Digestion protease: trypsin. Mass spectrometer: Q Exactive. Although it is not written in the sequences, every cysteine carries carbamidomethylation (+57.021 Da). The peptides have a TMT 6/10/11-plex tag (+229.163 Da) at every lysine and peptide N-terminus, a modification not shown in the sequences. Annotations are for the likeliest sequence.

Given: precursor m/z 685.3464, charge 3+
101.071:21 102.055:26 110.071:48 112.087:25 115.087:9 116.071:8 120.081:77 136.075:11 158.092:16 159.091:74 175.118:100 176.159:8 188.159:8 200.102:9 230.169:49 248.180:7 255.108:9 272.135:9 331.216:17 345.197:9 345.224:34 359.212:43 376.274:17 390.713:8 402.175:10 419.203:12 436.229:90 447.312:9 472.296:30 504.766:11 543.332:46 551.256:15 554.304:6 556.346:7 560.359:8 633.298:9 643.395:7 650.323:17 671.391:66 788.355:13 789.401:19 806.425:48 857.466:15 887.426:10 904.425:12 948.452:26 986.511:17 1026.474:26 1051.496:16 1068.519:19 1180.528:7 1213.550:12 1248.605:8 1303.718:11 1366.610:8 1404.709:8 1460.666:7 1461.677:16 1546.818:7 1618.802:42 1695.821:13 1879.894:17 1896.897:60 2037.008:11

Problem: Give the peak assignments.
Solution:
175.12  y1 +R
436.23  y3 +FN
551.26  y4 +D
650.32  y5 +V
806.43  y6 +R
1068.52  y8 +FD
1695.82  y13
359.21  b1 +E
472.30  b2 +L
543.33  b3 +A
671.39  b4 +Q
857.47  b5 +W
986.51  b6 +E
1248.61  b8 +FD
1404.71  b9 +R
1618.80  b11 +VD
158.09  y1-NH3
272.14  y2-NH3
419.20  y3-NH3
633.30  y5-NH3
789.40  y6-NH3
904.43  y7-NH3
1051.50  y8-NH3
1180.53  y9-NH3
1366.61  y10-NH3
331.22  a1
643.40  a4
200.10  internal-AQ
101.07  imm. Q
102.06  imm. E
112.09  imm. R-NH3
120.08  imm. F
159.09  imm. W
230.17  tag ion

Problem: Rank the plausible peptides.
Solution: ELAQWEFDRVDFNR (prob. 0.99)